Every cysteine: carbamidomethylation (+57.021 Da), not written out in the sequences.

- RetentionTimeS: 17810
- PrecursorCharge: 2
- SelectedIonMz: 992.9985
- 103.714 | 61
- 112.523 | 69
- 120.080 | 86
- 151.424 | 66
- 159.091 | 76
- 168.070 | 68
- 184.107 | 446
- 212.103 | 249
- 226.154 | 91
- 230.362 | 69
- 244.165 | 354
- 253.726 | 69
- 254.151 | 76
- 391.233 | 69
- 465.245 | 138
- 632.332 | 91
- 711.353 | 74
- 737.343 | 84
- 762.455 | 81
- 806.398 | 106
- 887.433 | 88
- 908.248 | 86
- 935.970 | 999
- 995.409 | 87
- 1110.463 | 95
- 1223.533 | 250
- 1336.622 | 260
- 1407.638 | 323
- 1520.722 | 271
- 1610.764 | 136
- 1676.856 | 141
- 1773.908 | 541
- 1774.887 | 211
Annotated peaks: 244.17 -> y2 | 391.23 -> y3 | 737.34 -> y5 | 995.41 -> y7 | 1110.46 -> y8 | 1223.53 -> y9 | 1336.62 -> y10 | 1407.64 -> y11 | 1520.72 -> y12 | 1676.86 -> y14 | 1773.91 -> y15 | 887.43 -> y15^2 | 935.97 -> y16^2 | 212.10 -> b2 | 465.25 -> b5 | 762.46 -> b8 | 226.15 -> y2-18 | 632.33 -> b7-17 | 184.11 -> a2 | 254.15 -> internal-PGV | 120.08 -> Imm-F | 159.09 -> Imm-W
Best match: NPPGVLALLDEECWFPK (confidence 99%)
Modifications: only the fixed ones; Precursor error: +3.0 ppm; Backbone bonds with an ion: 12 of 16; Precursor neutral mass: 1983.982 Da

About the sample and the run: Species sampled: Homo sapiens. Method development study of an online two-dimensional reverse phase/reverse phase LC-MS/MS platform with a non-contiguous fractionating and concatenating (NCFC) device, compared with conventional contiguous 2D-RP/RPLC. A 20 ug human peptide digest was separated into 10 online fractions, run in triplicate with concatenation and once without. Sample conditions: fraction: 04. For these spectra the fragmentation method was HCD.